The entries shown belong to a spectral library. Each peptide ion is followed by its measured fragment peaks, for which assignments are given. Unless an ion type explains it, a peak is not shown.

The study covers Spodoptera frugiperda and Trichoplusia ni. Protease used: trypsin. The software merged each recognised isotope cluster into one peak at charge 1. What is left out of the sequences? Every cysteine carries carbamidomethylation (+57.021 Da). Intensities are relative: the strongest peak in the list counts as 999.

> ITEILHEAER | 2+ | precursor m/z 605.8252
110.07 217 H immonium
158.09 43 y1-17
175.12 321 y1
187.14 254 a2
197.13 420 b2-18
203.10 69 internal-TE-28
213.09 48 internal-TE-18
215.14 246 b2
231.10 235 internal-TE
243.13 47 internal-EI
251.15 60 internal-LH
267.11 69 internal-HE
326.17 384 b3-18
344.18 292 b3
375.20 187 y3
429.27 47 a4
457.27 62 b4
504.24 260 y4
624.27 44 y5-17
641.30 999 y5
754.38 762 y6
867.47 366 y7
978.50 126 y8-18
996.51 440 y8
1079.55 39 y9-18
1097.56 418 y9
Posterior probability: 99%

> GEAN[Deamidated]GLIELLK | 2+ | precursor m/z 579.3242
129.10 131 y1-18
130.09 117 y1-17
147.11 216 y1
159.08 843 a2
187.07 999 b2
199.18 175 internal-LI-28
227.18 69 internal-LI
243.13 141 internal-IE
244.09 49 internal-AN[Deamidated]G
258.11 67 b3
260.20 162 y2
286.14 143 internal-N[Deamidated]GL
356.22 151 internal-LIE
373.28 166 y3
399.22 63 internal-N[Deamidated]GLI
484.31 55 y4-18
502.32 261 y4
615.41 258 y5
728.49 96 y6
785.51 199 y7
900.54 289 y8
971.58 244 y9
Posterior probability: 99%

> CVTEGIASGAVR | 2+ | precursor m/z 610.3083
133.04 149 a1
175.12 177 y1
201.12 47 internal-VT
231.10 35 internal-TE
232.11 999 a2
260.11 230 b2
288.12 61 internal-TEG
343.14 71 b3-18
361.15 104 b3
402.25 43 y4
489.28 94 y5
560.31 279 y6
673.40 80 y7
730.42 402 y8
841.45 31 y9-18
859.46 210 y9
942.50 40 y10-18
960.51 679 y10
Posterior probability: 99%

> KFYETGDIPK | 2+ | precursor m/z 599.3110
120.08 125 F immonium
129.10 715 y1-18
130.09 65 y1-17
136.08 140 Y immonium
147.11 182 y1
226.16 192 y2-18
244.17 999 y2
274.10 42 internal-TGD
276.17 29 b2
283.14 42 internal-FY-28
293.11 50 internal-YE
311.14 31 internal-FY
357.25 187 y3
403.15 28 internal-ETGD
630.35 34 y6
841.37 100 b7
922.45 98 y8
926.46 32 a8
954.45 40 b8
1069.52 47 y9
Posterior probability: 99%

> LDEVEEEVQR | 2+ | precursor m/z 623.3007
175.12 453 y1
201.12 577 a2
229.12 960 b2
245.08 290 internal-DE
286.15 121 y2-17
303.18 166 y2
358.16 462 b3
402.25 224 y3
531.29 292 y4
660.33 472 y5
771.36 194 y6-18
789.37 999 y6
888.44 480 y7
1017.49 328 y8
1132.51 318 y9
Posterior probability: 99%